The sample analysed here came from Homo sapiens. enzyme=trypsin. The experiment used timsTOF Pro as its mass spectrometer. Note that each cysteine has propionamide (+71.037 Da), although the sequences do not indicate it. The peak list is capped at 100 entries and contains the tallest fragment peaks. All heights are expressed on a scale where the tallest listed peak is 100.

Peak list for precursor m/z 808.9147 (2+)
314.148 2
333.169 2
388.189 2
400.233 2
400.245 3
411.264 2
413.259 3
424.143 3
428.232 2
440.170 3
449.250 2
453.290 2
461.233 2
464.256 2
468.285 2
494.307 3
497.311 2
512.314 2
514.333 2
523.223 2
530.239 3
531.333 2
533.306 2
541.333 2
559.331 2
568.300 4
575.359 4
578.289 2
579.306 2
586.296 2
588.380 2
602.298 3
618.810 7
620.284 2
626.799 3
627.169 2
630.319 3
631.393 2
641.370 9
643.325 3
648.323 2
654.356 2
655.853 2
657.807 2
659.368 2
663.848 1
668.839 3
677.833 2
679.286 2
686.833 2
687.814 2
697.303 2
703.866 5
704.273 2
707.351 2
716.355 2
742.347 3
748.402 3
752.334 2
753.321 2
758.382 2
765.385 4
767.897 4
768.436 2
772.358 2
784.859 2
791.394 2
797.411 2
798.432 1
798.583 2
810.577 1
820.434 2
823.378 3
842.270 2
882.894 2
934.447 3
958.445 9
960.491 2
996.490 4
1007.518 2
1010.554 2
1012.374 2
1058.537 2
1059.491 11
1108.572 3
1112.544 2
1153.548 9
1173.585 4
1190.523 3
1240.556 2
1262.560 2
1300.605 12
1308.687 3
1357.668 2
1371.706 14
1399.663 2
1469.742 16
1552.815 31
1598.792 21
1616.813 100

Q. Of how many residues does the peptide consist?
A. It has 14 residues.

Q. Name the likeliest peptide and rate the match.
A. FPSLLTHNENM[+15.9949]VAK
Certainty: high

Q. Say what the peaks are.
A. {"b(3)-H2O": 314.148, "y(4)": 464.256, "y(9)^2+": 530.239, "y(5)": 578.289, "b(6)-H2O": 641.370, "y(11)^2+": 643.325, "b(6)": 659.368, "y(12)-H2O^2+": 677.833, "y(6)": 707.351, "y(8)": 958.445, "y(9)": 1059.491, "y(10)-CH4SO": 1108.572, "b(10)": 1153.548, "b(11)": 1300.605, "y(12)-CH4SO": 1308.687, "b(12)": 1399.663, "y(13)": 1469.742, "p": 1616.813}

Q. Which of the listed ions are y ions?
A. y4, y5, y6, y8, y9, y11 and y13.

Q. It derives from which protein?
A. Large ribosomal subunit protein uL1 (RPL10A, P62906), residues 134 to 147.